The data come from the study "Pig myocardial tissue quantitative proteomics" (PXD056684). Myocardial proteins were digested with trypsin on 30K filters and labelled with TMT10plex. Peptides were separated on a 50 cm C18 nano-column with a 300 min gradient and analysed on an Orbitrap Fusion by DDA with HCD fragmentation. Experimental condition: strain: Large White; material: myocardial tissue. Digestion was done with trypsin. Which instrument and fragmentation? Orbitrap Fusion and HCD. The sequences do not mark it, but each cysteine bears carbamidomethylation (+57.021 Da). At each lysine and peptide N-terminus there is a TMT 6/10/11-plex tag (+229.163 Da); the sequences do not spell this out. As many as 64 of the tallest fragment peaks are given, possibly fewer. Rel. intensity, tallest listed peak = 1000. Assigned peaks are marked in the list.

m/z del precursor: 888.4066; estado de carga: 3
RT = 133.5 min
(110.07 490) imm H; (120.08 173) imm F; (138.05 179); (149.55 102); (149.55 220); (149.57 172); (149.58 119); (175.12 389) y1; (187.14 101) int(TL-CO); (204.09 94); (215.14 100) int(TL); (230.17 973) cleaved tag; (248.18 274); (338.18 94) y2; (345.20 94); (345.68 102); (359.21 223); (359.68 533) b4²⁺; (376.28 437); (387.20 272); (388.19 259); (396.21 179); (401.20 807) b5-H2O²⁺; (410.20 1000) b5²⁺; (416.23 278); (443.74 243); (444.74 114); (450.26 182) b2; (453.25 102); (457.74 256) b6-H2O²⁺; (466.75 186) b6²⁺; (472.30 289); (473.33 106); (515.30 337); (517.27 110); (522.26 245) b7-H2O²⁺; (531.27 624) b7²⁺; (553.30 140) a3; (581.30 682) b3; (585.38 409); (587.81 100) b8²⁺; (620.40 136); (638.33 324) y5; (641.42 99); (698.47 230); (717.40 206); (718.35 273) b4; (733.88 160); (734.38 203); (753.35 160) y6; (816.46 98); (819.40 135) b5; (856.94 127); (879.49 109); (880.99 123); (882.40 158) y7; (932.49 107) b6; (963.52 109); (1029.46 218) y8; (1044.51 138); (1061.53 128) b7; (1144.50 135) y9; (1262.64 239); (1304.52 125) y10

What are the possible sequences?
- YGMHTLEINACDFEDTAQYR - 99%

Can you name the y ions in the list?
y1, y2, y5, y6, y7, y8, y9 and y10.